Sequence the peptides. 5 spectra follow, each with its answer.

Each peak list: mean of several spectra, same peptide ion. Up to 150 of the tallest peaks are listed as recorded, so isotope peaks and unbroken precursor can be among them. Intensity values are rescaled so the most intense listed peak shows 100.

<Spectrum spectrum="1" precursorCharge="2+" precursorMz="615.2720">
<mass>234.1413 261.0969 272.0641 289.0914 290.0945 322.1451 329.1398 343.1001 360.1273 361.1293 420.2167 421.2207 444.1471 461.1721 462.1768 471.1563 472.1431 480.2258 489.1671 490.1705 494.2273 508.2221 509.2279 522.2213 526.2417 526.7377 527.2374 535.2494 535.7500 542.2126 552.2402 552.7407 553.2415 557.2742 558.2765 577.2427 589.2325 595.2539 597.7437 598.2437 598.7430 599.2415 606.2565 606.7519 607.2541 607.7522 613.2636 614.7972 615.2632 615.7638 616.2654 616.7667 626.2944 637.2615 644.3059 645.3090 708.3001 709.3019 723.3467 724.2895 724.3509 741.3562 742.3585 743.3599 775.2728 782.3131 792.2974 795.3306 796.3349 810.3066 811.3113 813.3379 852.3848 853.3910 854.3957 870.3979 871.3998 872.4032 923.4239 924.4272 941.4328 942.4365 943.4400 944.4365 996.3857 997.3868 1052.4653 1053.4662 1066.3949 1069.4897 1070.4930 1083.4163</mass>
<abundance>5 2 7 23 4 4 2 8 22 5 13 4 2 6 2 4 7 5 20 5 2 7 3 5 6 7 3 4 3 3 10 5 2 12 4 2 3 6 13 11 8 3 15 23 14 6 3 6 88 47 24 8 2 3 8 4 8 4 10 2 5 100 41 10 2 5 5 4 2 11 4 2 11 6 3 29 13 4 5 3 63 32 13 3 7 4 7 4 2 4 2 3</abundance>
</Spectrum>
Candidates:
1. C(cam)QAEPSHWSK [confident]
Annotated peaks: 234.1413 -> y2, 261.0969 -> a2, 272.0641 -> b2-NH3, 289.0914 -> b2, 290.0945 -> b2 13C, 322.1451 -> int. PSH, 329.1398 -> int. QAE, 343.1001 -> b3-NH3, 360.1273 -> b3, 361.1293 -> b3 13C, 420.2167 -> y3, 421.2207 -> y3 13C, 461.1721 -> a4, 462.1768 -> a4 13C, 471.1563 -> b4-H2O, 472.1431 -> b4-NH3, 489.1671 -> b4, 490.1705 -> b4 13C, 508.2221 -> int. PSHW, 509.2279 -> int. PSHW 13C, 526.2417 -> y9-H2O^2+, 526.7377 -> y9-NH3^2+, 527.2374 -> y9-NH3^2+ 13C, 535.2494 -> y9^2+, 535.7500 -> y9^2+ 13C, 542.2126 -> b9^2+, 557.2742 -> y4, 558.2765 -> y4 13C, 595.2539 -> int. PSHWS, 606.2565 -> parent-H2O^2+, 606.7519 -> parent-NH3^2+, 607.2541 -> parent-NH3^2+ 13C, 607.7522 -> parent-NH3^2+ 13C2, 615.2632 -> parent^2+, 615.7638 -> parent^2+ 13C, 616.2654 -> parent^2+ 13C2, 616.7667 -> parent^2+ 13C3, 626.2944 -> y5-H2O, 644.3059 -> y5, 645.3090 -> y5 13C, 723.3467 -> y6-H2O, 724.3509 -> y6-H2O 13C, 741.3562 -> y6, 742.3585 -> y6 13C, 743.3599 -> y6 13C2, 782.3131 -> a7, 792.2974 -> b7-H2O, 810.3066 -> b7, 811.3113 -> b7 13C, 852.3848 -> y7-H2O, 853.3910 -> y7-H2O 13C, 854.3957 -> y7-H2O 13C2, 870.3979 -> y7, 871.3998 -> y7 13C, 872.4032 -> y7 13C2, 923.4239 -> y8-H2O, 924.4272 -> y8-H2O 13C, 941.4328 -> y8, 942.4365 -> y8 13C, 943.4400 -> y8 13C2, 944.4365 -> y8 13C3, 996.3857 -> b8, 997.3868 -> b8 13C, 1052.4653 -> y9-NH3, 1053.4662 -> y9-NH3 13C, 1066.3949 -> b9-NH3, 1069.4897 -> y9, 1070.4930 -> y9 13C, 1083.4163 -> b9

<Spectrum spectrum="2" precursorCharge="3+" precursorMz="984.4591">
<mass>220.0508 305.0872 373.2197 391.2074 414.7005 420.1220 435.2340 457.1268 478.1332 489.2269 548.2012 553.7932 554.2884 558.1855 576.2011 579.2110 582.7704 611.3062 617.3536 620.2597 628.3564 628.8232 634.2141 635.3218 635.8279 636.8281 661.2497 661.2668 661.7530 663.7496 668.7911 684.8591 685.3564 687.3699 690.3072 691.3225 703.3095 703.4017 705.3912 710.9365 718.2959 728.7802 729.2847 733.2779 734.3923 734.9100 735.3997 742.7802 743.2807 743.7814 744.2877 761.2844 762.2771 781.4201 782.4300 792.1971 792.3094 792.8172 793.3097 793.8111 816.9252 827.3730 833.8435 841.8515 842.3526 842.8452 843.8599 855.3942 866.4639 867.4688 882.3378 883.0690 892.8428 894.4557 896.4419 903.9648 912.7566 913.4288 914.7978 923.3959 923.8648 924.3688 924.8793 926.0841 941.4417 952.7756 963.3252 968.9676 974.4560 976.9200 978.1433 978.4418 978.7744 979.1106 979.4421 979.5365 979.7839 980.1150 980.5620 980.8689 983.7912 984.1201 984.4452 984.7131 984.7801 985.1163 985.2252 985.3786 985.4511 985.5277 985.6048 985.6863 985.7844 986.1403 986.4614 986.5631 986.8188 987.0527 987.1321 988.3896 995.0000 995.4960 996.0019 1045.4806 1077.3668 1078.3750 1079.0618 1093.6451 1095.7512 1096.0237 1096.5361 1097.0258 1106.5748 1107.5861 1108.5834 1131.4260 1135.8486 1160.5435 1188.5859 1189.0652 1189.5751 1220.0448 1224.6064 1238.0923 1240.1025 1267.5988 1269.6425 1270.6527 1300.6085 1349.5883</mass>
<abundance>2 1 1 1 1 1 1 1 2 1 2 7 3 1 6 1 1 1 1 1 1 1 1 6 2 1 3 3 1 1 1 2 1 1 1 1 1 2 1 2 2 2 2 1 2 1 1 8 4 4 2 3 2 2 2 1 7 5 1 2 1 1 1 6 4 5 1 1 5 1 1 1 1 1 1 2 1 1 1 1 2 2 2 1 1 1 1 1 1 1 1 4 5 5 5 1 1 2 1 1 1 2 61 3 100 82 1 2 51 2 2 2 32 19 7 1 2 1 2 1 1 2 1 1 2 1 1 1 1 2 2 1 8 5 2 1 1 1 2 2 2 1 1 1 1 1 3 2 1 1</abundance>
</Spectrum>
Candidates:
1. C(cam)GSN(deam)GVGQSDGGPFYVVYPLDGLDHIAR [fairly confident]
Annotated peaks: 305.0872 -> b3, 391.2074 -> y7^2+, 489.2269 -> int. YPLD, 548.2012 -> a6, 553.7932 -> y10^2+, 554.2884 -> y10^2+ 13C, 558.1855 -> b6-H2O, 576.2011 -> b6, 611.3062 -> y5, 635.3218 -> y11^2+, 635.8279 -> y11^2+ 13C, 684.8591 -> y12^2+, 685.3564 -> y12^2+ 13C, 733.2779 -> a8, 734.3923 -> y13^2+, 761.2844 -> b8, 762.2771 -> b8 13C, 781.4201 -> y7, 896.4419 -> y8, 963.3252 -> b10, 978.4418 -> parent-H2O^3+, 978.7744 -> parent-H2O^3+ 13C, 979.1106 -> parent-H2O^3+ 13C2, 979.4421 -> parent-H2O^3+ 13C3, 984.4452 -> parent^3+, 984.7801 -> parent^3+ 13C, 985.1163 -> parent^3+ 13C2, 985.4511 -> parent^3+ 13C3, 995.0000 -> y18^2+, 995.4960 -> y18^2+ 13C, 996.0019 -> y18^2+ 13C2, 1077.3668 -> b12, 1078.3750 -> b12 13C, 1096.0237 -> y20^2+, 1096.5361 -> y20^2+ 13C, 1097.0258 -> y20^2+ 13C2, 1106.5748 -> y10, 1107.5861 -> y10 13C, 1108.5834 -> y10 13C2, 1188.5859 -> y22^2+, 1238.0923 -> y23^2+, 1269.6425 -> y11, 1270.6527 -> y11 13C

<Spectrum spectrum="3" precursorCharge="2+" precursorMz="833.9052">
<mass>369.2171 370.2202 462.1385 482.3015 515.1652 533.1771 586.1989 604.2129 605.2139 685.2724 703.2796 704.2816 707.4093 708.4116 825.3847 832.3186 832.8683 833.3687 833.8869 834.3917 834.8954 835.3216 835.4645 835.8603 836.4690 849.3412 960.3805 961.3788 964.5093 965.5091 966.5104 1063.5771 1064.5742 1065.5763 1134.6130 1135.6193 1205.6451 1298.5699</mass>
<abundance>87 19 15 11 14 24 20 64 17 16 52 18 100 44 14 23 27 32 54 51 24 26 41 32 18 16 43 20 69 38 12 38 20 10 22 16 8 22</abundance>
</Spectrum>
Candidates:
1. DSGSDAAVEQPQLPPR [fairly confident]
Annotated peaks: 369.2171 -> y3, 370.2202 -> y3 13C, 462.1385 -> b5, 482.3015 -> y4, 515.1652 -> b6-H2O, 533.1771 -> b6, 586.1989 -> b7-H2O, 604.2129 -> b7, 605.2139 -> b7 13C, 685.2724 -> b8-H2O, 703.2796 -> b8, 704.2816 -> b8 13C, 707.4093 -> y6, 708.4116 -> y6 13C, 825.3847 -> parent-NH3^2+, 833.8869 -> parent^2+, 834.3917 -> parent^2+ 13C, 834.8954 -> parent^2+ 13C2, 960.3805 -> b10, 961.3788 -> b10 13C, 964.5093 -> y8, 965.5091 -> y8 13C, 966.5104 -> y8 13C2, 1063.5771 -> y9, 1064.5742 -> y9 13C, 1065.5763 -> y9 13C2, 1134.6130 -> y10, 1135.6193 -> y10 13C, 1205.6451 -> y11, 1298.5699 -> b13

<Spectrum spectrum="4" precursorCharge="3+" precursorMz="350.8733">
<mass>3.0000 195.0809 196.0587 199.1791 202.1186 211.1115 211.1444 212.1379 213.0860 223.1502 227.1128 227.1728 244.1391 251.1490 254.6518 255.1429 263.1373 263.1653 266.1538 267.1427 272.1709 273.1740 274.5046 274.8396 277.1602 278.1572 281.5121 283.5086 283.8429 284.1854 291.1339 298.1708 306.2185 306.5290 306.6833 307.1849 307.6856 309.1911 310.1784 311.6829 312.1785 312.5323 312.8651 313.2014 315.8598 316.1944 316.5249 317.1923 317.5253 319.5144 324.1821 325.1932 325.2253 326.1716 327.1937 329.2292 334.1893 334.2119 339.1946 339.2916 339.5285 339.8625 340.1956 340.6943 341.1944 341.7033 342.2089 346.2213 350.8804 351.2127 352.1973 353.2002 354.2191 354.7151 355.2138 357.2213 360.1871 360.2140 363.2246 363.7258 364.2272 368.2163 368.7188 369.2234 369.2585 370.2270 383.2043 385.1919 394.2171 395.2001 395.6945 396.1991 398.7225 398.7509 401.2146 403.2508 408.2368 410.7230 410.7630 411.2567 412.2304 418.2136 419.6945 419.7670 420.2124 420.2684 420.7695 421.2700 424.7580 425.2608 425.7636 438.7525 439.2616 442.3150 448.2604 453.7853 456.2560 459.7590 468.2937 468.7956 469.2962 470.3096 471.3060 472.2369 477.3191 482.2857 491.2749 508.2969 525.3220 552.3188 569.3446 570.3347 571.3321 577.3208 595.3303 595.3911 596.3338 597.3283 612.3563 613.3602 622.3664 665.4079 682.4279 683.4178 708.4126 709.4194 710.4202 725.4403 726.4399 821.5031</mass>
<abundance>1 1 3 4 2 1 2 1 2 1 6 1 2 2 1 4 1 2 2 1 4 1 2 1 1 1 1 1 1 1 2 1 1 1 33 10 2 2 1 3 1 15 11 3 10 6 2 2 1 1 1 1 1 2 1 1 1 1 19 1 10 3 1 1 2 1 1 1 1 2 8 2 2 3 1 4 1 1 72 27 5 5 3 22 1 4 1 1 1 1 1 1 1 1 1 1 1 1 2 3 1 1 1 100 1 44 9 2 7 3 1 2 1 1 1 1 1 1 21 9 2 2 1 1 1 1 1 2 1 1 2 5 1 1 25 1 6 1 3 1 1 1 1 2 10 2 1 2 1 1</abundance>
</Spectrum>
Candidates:
1. DPIISRPPR [confident]
Annotated peaks: 199.1791 -> int. II-CO, 211.1444 -> int. PI, 213.0860 -> b2, 227.1728 -> int. II, 244.1391 -> int. SR, 254.6518 -> y4-NH3^2+, 255.1429 -> y2-NH3, 263.1653 -> y4^2+, 272.1709 -> y2, 273.1740 -> y2 13C, 298.1708 -> a3, 306.6833 -> y5^2+, 307.1849 -> y5^2+ 13C, 307.6856 -> y5^2+ 13C2, 312.5323 -> y8^3+, 312.8651 -> y8^3+ 13C, 313.2014 -> y8^3+ 13C2, 326.1716 -> b3, 341.1944 -> int. SRP, 341.7033 -> b6^2+, 351.2127 -> y3-H2O, 354.2191 -> y6-H2O^2+, 354.7151 -> y6-NH3^2+, 355.2138 -> y6-NH3^2+ 13C, 357.2213 -> int. ISR, 363.2246 -> y6^2+, 363.7258 -> y6^2+ 13C, 364.2272 -> y6^2+ 13C2, 369.2234 -> y3, 370.2270 -> y3 13C, 410.7630 -> y7-H2O^2+, 411.2567 -> y7-NH3^2+, 419.7670 -> y7^2+, 420.2684 -> y7^2+ 13C, 420.7695 -> y7^2+ 13C2, 421.2700 -> y7^2+ 13C3, 438.7525 -> b8^2+, 439.2616 -> b4, 468.2937 -> y8^2+, 468.7956 -> y8^2+ 13C, 469.2962 -> y8^2+ 13C2, 470.3096 -> int. IISR, 471.3060 -> int. IISR 13C, 525.3220 -> y4, 595.3303 -> y5-NH3, 596.3338 -> y5-NH3 13C, 597.3283 -> y5-NH3 13C2, 612.3563 -> y5, 613.3602 -> y5 13C, 708.4126 -> y6-NH3, 709.4194 -> y6-NH3 13C, 710.4202 -> y6-NH3 13C2, 725.4403 -> y6, 726.4399 -> y6 13C, 821.5031 -> y7-NH3

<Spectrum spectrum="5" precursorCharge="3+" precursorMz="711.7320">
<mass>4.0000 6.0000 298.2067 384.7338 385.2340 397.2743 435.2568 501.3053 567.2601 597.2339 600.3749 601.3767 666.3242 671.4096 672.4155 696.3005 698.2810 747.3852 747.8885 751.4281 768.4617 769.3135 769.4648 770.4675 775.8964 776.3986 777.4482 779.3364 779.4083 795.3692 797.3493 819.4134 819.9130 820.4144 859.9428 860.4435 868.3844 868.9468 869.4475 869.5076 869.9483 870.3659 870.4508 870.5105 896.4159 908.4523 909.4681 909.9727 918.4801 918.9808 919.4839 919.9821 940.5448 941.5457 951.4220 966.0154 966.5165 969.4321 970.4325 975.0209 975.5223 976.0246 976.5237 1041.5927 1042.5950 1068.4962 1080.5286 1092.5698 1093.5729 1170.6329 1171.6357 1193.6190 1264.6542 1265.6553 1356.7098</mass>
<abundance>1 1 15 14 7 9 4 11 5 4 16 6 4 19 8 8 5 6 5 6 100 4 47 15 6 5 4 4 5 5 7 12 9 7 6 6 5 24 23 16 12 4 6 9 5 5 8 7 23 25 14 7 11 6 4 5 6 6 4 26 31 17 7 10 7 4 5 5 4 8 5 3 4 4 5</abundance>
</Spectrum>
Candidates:
1. AILVVSGHWETATPAVNVIR [confident]
Annotated peaks: 298.2067 -> b3, 384.7338 -> y7^2+, 385.2340 -> y7^2+ 13C, 397.2743 -> b4, 435.2568 -> y8^2+, 501.3053 -> y4, 600.3749 -> y5, 601.3767 -> y5 13C, 671.4096 -> y6, 672.4155 -> y6 13C, 747.3852 -> y13^2+, 747.8885 -> y13^2+ 13C, 768.4617 -> y7, 769.4648 -> y7 13C, 770.4675 -> y7 13C2, 775.8964 -> y14^2+, 776.3986 -> y14^2+ 13C, 777.4482 -> b8, 819.4134 -> y15^2+, 819.9130 -> y15^2+ 13C, 820.4144 -> y15^2+ 13C2, 859.9428 -> y16-H2O^2+, 860.4435 -> y16-H2O^2+ 13C, 868.9468 -> y16^2+, 869.4475 -> y16^2+ 13C, 869.5076 -> y8, 869.9483 -> y16^2+ 13C2, 870.4508 -> y16^2+ 13C3, 909.4681 -> y17-H2O^2+, 909.9727 -> y17-H2O^2+ 13C, 918.4801 -> y17^2+, 918.9808 -> y17^2+ 13C, 919.4839 -> y17^2+ 13C2, 919.9821 -> y17^2+ 13C3, 940.5448 -> y9, 941.5457 -> y9 13C, 966.0154 -> y18-H2O^2+, 966.5165 -> y18-H2O^2+ 13C, 975.0209 -> y18^2+, 975.5223 -> y18^2+ 13C, 976.0246 -> y18^2+ 13C2, 976.5237 -> y18^2+ 13C3, 1041.5927 -> y10, 1042.5950 -> y10 13C, 1092.5698 -> b10, 1093.5729 -> b10 13C, 1170.6329 -> y11, 1171.6357 -> y11 13C, 1193.6190 -> b11, 1264.6542 -> b12, 1265.6553 -> b12 13C, 1356.7098 -> y12

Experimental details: Species: Zea mays. The experiment used CID for fragmentation.